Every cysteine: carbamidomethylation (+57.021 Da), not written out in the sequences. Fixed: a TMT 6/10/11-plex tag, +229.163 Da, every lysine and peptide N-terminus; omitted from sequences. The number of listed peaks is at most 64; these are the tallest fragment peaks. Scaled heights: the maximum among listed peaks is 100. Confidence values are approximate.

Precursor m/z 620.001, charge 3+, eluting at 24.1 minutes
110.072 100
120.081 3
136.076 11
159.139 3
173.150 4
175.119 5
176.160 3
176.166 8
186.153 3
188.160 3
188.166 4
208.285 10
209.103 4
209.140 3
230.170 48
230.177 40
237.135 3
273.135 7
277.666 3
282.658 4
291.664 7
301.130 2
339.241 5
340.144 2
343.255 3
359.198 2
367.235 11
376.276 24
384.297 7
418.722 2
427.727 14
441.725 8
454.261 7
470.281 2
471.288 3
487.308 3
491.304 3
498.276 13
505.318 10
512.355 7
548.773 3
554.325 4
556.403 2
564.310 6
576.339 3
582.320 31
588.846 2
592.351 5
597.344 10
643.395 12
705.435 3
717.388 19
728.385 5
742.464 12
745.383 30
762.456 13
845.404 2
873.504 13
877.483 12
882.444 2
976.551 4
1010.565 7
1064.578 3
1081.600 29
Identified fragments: 376.276 y1 +K; 505.318 y2 +E; 705.435 y4 +SL; 762.456 y5 +G; 877.483 y6 +D; 976.551 y7 +V; 454.261 b2 +HS; 582.320 b3 +Q; 291.664 b3(2+); 745.383 b4 +Y; 882.444 b5 +H; 441.725 b5(2+); 548.773 b7(2+) +VD; 487.308 y2-18; 564.310 b3-18; 282.658 b3-18(2+); 554.325 a3; 717.388 a4; 209.140 HV-28 internal; 237.135 HV internal; 273.135 YH-28 internal; 301.130 YH internal; 110.072 imm H; 136.076 imm Y; 230.170 cleaved tag
Possible sequences:
- HSQYHVDGSLEK | 0.99
Chemical formula: C76[13C]8H130N20[15N]2O25
Monoisotopic mass: 1856.9787 Da
Explained intensity: 57%
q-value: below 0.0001
Source protein: Serine/threonine-protein phosphatase PGAM5, mitochondrial (PGAM5, Q96HS1)
Position in protein: 105-116

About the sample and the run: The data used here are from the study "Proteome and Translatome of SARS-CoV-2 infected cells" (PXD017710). Sample: Homo sapiens. Human cells were infected with SARS-CoV-2 and their proteome and translatome were profiled at 2, 6, 10 and 24 hours after infection. Samples were multiplexed with TMT labelling, with a bridge channel of control sample, and the pooled multiplex was fractionated by high-pH reversed-phase chromatography. Conditions of this sample: run type: fraction series; material: cells; fraction: 7. Cleavage enzyme: trypsin. The measurements used Q Exactive HF as the mass spectrometer and HCD for fragmentation.